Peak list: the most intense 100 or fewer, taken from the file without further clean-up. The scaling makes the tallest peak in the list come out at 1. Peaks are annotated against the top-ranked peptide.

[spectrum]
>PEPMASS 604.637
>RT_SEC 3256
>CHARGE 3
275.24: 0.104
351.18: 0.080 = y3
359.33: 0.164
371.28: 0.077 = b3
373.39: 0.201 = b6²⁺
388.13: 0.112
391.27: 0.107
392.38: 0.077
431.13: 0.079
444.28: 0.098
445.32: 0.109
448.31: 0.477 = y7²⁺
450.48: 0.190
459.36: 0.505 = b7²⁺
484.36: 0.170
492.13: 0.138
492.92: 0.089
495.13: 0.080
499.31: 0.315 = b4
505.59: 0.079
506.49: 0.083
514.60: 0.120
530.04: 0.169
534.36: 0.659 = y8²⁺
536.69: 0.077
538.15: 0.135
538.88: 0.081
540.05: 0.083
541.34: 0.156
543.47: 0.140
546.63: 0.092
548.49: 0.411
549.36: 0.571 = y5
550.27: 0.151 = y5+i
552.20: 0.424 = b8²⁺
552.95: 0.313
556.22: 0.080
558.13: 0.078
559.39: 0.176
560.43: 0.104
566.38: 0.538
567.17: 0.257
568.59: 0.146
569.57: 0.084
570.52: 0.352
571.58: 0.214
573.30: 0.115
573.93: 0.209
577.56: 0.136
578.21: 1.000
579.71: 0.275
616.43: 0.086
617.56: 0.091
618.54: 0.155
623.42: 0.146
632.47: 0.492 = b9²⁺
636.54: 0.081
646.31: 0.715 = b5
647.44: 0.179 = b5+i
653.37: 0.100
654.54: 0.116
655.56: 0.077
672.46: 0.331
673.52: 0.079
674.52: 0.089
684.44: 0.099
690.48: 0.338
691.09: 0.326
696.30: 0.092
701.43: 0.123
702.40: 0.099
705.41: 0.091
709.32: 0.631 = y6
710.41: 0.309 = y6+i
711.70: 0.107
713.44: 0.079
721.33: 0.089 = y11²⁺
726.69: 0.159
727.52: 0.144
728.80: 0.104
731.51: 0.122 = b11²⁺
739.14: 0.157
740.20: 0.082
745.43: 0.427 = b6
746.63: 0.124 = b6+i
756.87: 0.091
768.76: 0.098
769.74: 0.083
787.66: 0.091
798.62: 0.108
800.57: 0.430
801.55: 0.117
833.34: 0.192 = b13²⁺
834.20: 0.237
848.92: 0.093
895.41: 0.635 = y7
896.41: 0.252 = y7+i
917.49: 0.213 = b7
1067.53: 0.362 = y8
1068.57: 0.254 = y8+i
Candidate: RTIQFVD(+57.02)WC(+57.02)PTGFK
Probability: 90%
PTMs: carbamidomethylation on D7 and carbamidomethylation on C9
Chemical formula: C83H122N22O22S
Matched intensity: 42%
Bonds covered: 9 of 13
Observed mass: 1810.889 Da

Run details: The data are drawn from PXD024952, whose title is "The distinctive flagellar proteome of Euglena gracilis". In terms of species, the sample is from Euglena gracilis. Experimental condition: strain: Z1; medium: Hutner's medium; material: flagellar fraction. The digest was prepared with trypsin. How were the spectra acquired? On LTQ Orbitrap Velos, using CID. The fragment scans are low resolution (about ±0.5 m/z).